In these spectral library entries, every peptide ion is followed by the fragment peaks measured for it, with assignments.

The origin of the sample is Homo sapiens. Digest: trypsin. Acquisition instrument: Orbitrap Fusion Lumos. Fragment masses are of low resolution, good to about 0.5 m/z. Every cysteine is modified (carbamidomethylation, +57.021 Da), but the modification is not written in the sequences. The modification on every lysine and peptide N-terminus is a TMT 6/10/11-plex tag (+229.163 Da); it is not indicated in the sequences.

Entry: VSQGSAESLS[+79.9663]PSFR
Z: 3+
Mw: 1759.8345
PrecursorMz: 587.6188
mass: [175.4, 201.1, 253.6, 263.7, 270.2, 288.2, 322.2, 329.4, 335.7, 344.8, 371.3, 380.4, 388.4, 393.8, 435.8, 437.3, 443.8, 444.9, 479.4, 488.5, 501.8, 506.5, 536.0, 543.1, 544.6, 570.5, 575.8, 579.6, 601.3, 619.4, 628.3, 655.4, 670.5, 671.6, 673.4, 674.5, 688.4, 689.4, 720.6, 759.5, 760.4, 775.6, 776.6, 785.1, 786.4, 787.4, 855.4, 870.6, 873.5, 874.5, 886.5, 888.6, 904.5, 957.5, 958.7, 966.3, 975.5, 976.4, 984.6, 1002.5, 1003.6, 1055.4, 1073.4, 1088.5]
intensity: [20, 57, 14, 22, 91, 81, 102, 57, 137, 125, 389, 171, 56, 117, 220, 316, 92, 454, 489, 568, 143, 979, 999, 134, 172, 350, 429, 337, 117, 34, 41, 77, 137, 41, 909, 128, 407, 56, 36, 292, 61, 169, 24, 53, 285, 62, 35, 17, 291, 61, 28, 369, 36, 178, 41, 21, 91, 28, 62, 79, 17, 16, 14, 18]
ion: ["y1", null, null, null, null, "y5-H3PO4^2", "y2", "b1", null, "y6-H3PO4^2 or b5^2", null, "b6^2", null, "y6^2", "b7-H2O^2", "y7^2", null, "b7^2", "b8-H2O^2", "b8^2", "y8^2", "y4", "b9-H2O^2", null, "b3 or b9^2", null, null, "b10-H3PO4^2", "b4", "b10-H2O^2", null, "y5-H2O", "b5-H2O", null, "y5", "y5 13C", "b5 or y6-H3PO4", null, "b12^2", "b6", "b6 13C", "y7-H3PO4", "y7-H3PO4 13C", "b13-H2O^2", "y6", "y6 13C", "y7-H2O", null, "y7", "y7 13C", null, "b7", "y8-H3PO4", "b8-H2O", "b8-H2O 13C", null, "b8", "b8 13C", "y8-H2O", "y8", "y8 13C", null, null, "b9"]
Confidence in the match: secure, 99%